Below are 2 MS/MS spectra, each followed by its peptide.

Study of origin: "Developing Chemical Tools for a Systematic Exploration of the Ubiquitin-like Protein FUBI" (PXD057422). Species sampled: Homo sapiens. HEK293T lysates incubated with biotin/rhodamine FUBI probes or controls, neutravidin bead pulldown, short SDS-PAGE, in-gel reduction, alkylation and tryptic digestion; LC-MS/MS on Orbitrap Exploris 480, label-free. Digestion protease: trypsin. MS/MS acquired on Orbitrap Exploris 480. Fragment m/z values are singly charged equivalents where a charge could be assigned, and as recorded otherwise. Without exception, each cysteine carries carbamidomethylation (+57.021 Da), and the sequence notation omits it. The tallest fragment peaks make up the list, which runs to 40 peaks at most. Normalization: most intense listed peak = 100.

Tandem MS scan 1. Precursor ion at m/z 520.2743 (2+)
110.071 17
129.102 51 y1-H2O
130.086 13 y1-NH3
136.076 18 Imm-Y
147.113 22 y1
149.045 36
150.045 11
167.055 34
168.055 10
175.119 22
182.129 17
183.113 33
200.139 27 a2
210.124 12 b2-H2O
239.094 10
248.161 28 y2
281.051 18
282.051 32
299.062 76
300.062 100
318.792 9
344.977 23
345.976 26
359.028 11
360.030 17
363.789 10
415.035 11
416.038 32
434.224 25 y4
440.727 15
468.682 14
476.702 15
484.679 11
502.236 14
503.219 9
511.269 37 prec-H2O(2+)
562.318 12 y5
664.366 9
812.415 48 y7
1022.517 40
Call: QVSYKGETK [99%]
Elemental formula: C45H74N12O16 | Backbone bonds with an ion: 5 of 8 | Source protein: Heat shock 70 kDa protein 1A (HSPA1A, P0DMV8) | Location: 104-112 | Neutral mass: 1038.534 Da | Peptide ends: one end was not made by the enzyme

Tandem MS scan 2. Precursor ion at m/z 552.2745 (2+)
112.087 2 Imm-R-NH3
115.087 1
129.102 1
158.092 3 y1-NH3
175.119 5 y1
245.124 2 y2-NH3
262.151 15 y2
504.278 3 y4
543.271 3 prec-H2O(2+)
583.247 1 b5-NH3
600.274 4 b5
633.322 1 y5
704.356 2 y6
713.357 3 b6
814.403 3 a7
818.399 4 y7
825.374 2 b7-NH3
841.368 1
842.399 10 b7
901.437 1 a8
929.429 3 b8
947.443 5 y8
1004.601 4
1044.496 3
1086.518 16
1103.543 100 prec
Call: RENAELESR [99%]
Elemental formula: C43H74N16O18 | Backbone bonds with an ion: 8 of 8 | Source protein: Keratin, type I cuticular Ha6 (KRT36, O76013) | Location: 116-124 | Neutral mass: 1102.534 Da | Peptide ends: one end was not made by the enzyme